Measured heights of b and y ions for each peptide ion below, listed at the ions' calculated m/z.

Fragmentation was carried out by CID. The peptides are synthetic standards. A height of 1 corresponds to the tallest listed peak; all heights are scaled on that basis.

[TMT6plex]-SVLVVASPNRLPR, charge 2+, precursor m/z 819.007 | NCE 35
1462.894,0.308(b12)  1365.842,0.231(b11)
1252.757,0.154(b10)  1221.743,0.154(y11)
1108.659,0.231(y10)  1009.590,0.308(y9)
910.522,0.231(y8)  885.561,0.308(b7)
839.485,0.231(y7)  798.529,0.923(b6)
752.453,0.231(y6)  731.951,0.539(b12²⁺)
727.492,0.769(b5)  683.424,0.461(b11²⁺)
660.909,0.231(y12²⁺)  628.423,1.000(b4)
626.882,0.539(b10²⁺)  611.375,0.154(y11²⁺)
529.355,0.846(b3)  416.271,0.385(b2)
385.256,0.231(y3)  376.730,0.077(y6²⁺)
317.202,0.154(b1)  272.172,0.077(y2)

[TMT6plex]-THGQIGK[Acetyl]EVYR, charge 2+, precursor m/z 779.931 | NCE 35
1384.742,0.260(b10)  1228.643,0.730(y10)
1221.679,0.190(b9)  1122.610,0.410(b8)
1091.584,1.000(y9)  1034.563,0.230(y8)
993.568,0.240(b7)  906.504,0.380(y7)
823.462,0.140(b6)  793.420,0.640(y6)
766.441,0.350(b5)  736.399,0.110(y5)
692.875,0.120(b10²⁺)  653.357,0.590(b4)
614.825,0.230(y10²⁺)  611.343,0.250(b9²⁺)
566.293,0.120(y4)  561.809,0.860(b8²⁺)
546.296,0.070(y9²⁺)  525.298,0.170(b3)
497.288,0.280(b7²⁺)  468.277,0.280(b2)
437.251,0.340(y3)  412.235,0.010(b6²⁺)
383.724,0.020(b5²⁺)  338.182,0.100(y2)
331.218,0.320(b1)

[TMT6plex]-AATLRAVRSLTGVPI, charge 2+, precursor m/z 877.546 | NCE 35
1525.938,0.036(b13)  1426.869,0.048(b12)
1382.848,0.024(y13)  1281.800,0.012(y12)
1168.716,0.024(y11)  1068.684,0.048(b8)
1012.615,0.169(y10)  941.578,0.048(y9)
912.583,0.036(b7)  842.509,0.060(y8)
813.514,0.422(b6)  811.999,0.626(b14²⁺)
763.472,1.000(b13²⁺)  742.477,0.277(b5)
727.446,0.145(y14²⁺)  713.938,0.313(b12²⁺)
691.928,0.145(y13²⁺)  686.408,0.024(y7)
685.427,0.072(b11²⁺)  641.404,0.060(y12²⁺)
634.904,0.048(b10²⁺)  599.376,0.012(y6)
586.376,0.060(b4)  584.862,0.024(y11²⁺)
578.362,0.072(b9²⁺)  534.846,0.072(b8²⁺)
486.292,0.012(y5)  473.292,0.060(b3)
456.795,0.024(b7²⁺)  372.244,0.120(b2)
301.207,0.072(b1)

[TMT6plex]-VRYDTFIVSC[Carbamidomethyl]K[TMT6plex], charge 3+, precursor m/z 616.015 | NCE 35
1223.699,0.030(b8)  1124.630,0.100(b7)
1083.607,0.120(y7)  1011.546,0.060(b6)
982.559,0.020(y6)  835.491,0.050(y5)
763.430,0.010(b4)  735.884,0.030(b10²⁺)
722.407,0.320(y4)  681.352,0.010(y9²⁺)
655.869,0.090(b9²⁺)  623.338,0.460(y3)
599.821,0.020(y8²⁺)  562.819,1.000(b7²⁺)
536.306,0.220(y2)  506.277,0.290(b6²⁺)
491.783,0.030(y6²⁺)  432.742,0.070(b5²⁺)
418.249,0.010(y5²⁺)  382.219,0.640(b4²⁺)
376.276,0.170(y1)  361.707,0.020(y4²⁺)
329.239,0.010(b1)  312.173,0.040(y3²⁺)
268.657,0.030(y2²⁺)  243.174,0.030(b2²⁺)

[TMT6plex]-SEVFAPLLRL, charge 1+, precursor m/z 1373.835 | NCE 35
1242.741,0.600(b9)  1086.640,0.350(b8)
1057.641,0.070(y9)  973.556,0.340(b7)
928.598,0.960(y8)  860.472,0.070(b6)
829.529,0.080(y7)  763.419,1.000(b5)
692.382,0.600(b4)  682.461,0.100(y6)
611.424,0.120(y5)  545.313,0.280(b3)
446.245,0.190(b2)

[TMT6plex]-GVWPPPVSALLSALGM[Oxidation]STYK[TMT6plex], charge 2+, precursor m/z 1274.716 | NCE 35
1977.093,0.740(y17)  1909.046,0.010(b17)
1880.040,0.230(y16)  1822.013,0.030(b16)
1782.987,0.080(y15)  1685.935,0.020(y14)
1674.978,0.050(b15)  1617.957,0.190(b14)
1586.866,0.120(y13)  1504.873,0.100(b13)
1499.834,0.080(y12)  1433.835,0.100(b12)
1428.797,0.090(y11)  1346.803,0.210(b11)
1315.713,0.120(y10)  1233.719,0.290(b10)
1202.629,0.270(y9)  1120.635,0.140(b9)
1115.597,0.130(y8)  1082.090,0.160(y18²⁺)
1049.598,0.180(b8)  1044.560,0.150(y7)
989.050,0.400(y17²⁺)  962.566,0.520(b7)
940.524,0.060(y16²⁺)  931.476,0.250(y6)
891.997,0.010(y15²⁺)  874.454,0.050(y5)
863.498,0.020(b6)  766.445,0.020(b5)
727.419,0.170(y4)  669.392,0.130(b4)
640.387,0.070(y3)  572.339,1.000(b3)
539.339,0.090(y2)  386.260,0.170(b2)
376.276,0.070(y1)

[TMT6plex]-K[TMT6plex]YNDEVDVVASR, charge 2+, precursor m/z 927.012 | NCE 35
1678.905,0.090(b11)  1591.873,0.040(b10)
1520.836,0.070(b9)  1421.768,0.090(b8)
1322.699,1.000(b7)  1266.596,0.250(y11)
1207.672,0.060(b6)  1108.604,0.120(b5)
1103.533,0.070(y10)  989.490,0.050(y9)
979.561,0.730(b4)  874.463,0.680(y8)
864.534,0.070(b3)  839.956,0.080(b11²⁺)
796.440,0.080(b10²⁺)  760.922,0.210(b9²⁺)
750.491,0.070(b2)  745.420,0.130(y7)
711.387,0.290(b8²⁺)  661.853,0.520(b7²⁺)
646.352,0.060(y6)  604.340,0.040(b6²⁺)
587.428,0.180(b1)  531.325,0.850(y5)
432.257,0.040(y4)  333.188,0.020(y3)

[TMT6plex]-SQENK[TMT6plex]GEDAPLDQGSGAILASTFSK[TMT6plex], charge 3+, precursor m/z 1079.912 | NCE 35
1892.033,0.190(y17)  1820.996,0.040(y16)
1742.896,0.040(b12)  1723.943,0.010(y15)
1627.869,0.010(b11)  1610.859,0.040(y14)
1495.832,0.270(y13)  1431.730,0.030(b24²⁺)
1417.732,0.110(b9)  1388.214,0.050(b23²⁺)
1367.773,0.080(y12)  1346.695,0.190(b8)
1332.716,0.040(y22²⁺)  1314.679,0.030(b22²⁺)
1310.752,0.050(y11)  1275.694,0.010(y21²⁺)
1264.156,0.080(b21²⁺)  1231.668,0.020(b7)
1223.720,0.110(y10)  1220.640,0.300(b20²⁺)
1185.121,0.310(b19²⁺)  1166.698,0.050(y9)
1128.579,0.400(b18²⁺)  1102.626,0.010(b6)
1095.661,0.100(y8)  1068.555,0.030(y19²⁺)
1045.604,0.050(b5)  1036.518,0.100(b16²⁺)
1008.008,0.090(b15²⁺)  1004.033,0.020(y18²⁺)
982.577,0.320(y7)  964.492,0.080(b14²⁺)
946.520,0.050(y17²⁺)  935.981,0.150(b13²⁺)
911.001,0.080(y16²⁺)  871.952,0.760(b12²⁺)
869.493,0.260(y6)  814.438,0.090(b11²⁺)
798.456,0.250(y5)  757.896,0.060(b10²⁺)
711.424,0.110(y4)  709.370,0.120(b9²⁺)
688.346,0.020(b4)  673.851,1.000(b8²⁺)
616.338,0.100(b7²⁺)  610.376,0.100(y3)
583.853,0.010(y9²⁺)  574.303,0.060(b3)
551.816,0.010(b6²⁺)  523.306,0.030(b5²⁺)
463.308,0.100(y2)  445.261,0.020(b2)
376.276,0.040(y1)

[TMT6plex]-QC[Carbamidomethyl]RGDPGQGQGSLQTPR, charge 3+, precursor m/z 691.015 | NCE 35
1225.628,0.470(y12)  1071.554,0.010(y10)
948.963,0.030(b16²⁺)  943.496,0.040(y9)
900.436,0.060(b15²⁺)  886.474,0.020(y8)
857.408,0.030(y16²⁺)  849.913,0.070(b14²⁺)
846.409,0.050(b5)  785.883,0.030(b13²⁺)
758.416,0.040(y7)  729.341,0.030(b12²⁺)
699.342,0.010(y14²⁺)  674.361,0.100(b3)
670.831,0.060(y13²⁺)  657.315,0.080(b10²⁺)
614.362,0.020(y5)  613.318,0.050(y12²⁺)
593.285,0.030(b9²⁺)  564.791,0.040(y11²⁺)
518.259,0.030(b2)  501.278,0.030(y4)
472.251,0.020(y9²⁺)  423.708,1.000(b5²⁺)
379.711,0.020(y7²⁺)  358.229,0.020(b1)
337.684,0.040(b3²⁺)  272.172,0.010(y2)

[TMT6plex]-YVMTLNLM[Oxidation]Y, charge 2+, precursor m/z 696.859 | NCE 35
1064.601,1.000(b7)  951.517,0.654(b6)
901.416,0.077(y7)  837.474,0.615(b5)
770.375,0.154(y6)  724.390,0.192(b4)
669.328,0.308(y5)  623.342,0.269(b3)
556.244,0.308(y4)  492.302,0.192(b2)
442.201,0.231(y3)  393.234,0.038(b1)
329.117,0.500(y2)

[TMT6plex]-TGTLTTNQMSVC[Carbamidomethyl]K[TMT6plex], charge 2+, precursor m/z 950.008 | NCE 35
1568.797,0.250(y12)  1523.740,0.210(b12)
1511.776,0.150(y11)  1410.728,0.240(y10)
1363.709,0.310(b11)  1297.644,0.890(y9)
1264.641,0.240(b10)  1196.596,0.890(y8)
1177.608,0.490(b9)  1095.549,0.510(y7)
1046.568,0.670(b8)  981.506,0.240(y6)
918.509,1.000(b7)  853.447,0.620(y5)
804.466,0.200(b6)  784.902,0.040(y12²⁺)
722.407,0.910(y4)  703.419,0.490(b5)
635.375,0.320(y3)  602.371,0.430(b4)
598.802,0.030(y8²⁺)  536.306,0.930(y2)
491.257,0.050(y6²⁺)  489.287,0.480(b3)
388.239,0.130(b2)  376.276,0.290(y1)
331.218,0.170(b1)

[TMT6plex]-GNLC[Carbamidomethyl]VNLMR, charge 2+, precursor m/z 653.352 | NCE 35
1131.585,0.978(b8)  1019.513,0.207(y8)
1000.545,0.935(b7)  905.470,0.283(y7)
887.461,1.000(b6)  792.385,0.478(y6)
773.418,0.696(b5)  674.349,0.793(b4)
632.355,0.565(y5)  533.286,0.196(y4)
514.319,0.413(b3)  419.243,0.120(y3)
401.235,0.348(b2)  396.696,0.022(y6²⁺)
316.681,0.022(y5²⁺)  306.159,0.098(y2)
287.192,0.130(b1)  267.147,0.011(y4²⁺)

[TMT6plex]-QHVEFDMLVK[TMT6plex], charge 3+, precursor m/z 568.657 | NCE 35
1116.535,0.010(b7)  985.494,0.020(b6)
981.564,0.040(y6)  870.467,0.010(b5)
834.496,0.050(y5)  723.399,0.040(b4)
719.469,0.090(y4)  664.847,0.380(b9²⁺)
615.313,1.000(b8²⁺)  594.356,0.040(b3)
588.428,0.240(y3)  558.771,0.380(b7²⁺)
495.288,0.070(b2)  493.251,0.930(b6²⁺)
475.344,0.770(y2)  435.737,0.090(b5²⁺)
376.276,0.510(y1)  362.203,0.100(b4²⁺)
360.238,0.010(y4²⁺)  358.229,0.020(b1)
297.682,0.020(b3²⁺)  248.147,0.020(b2²⁺)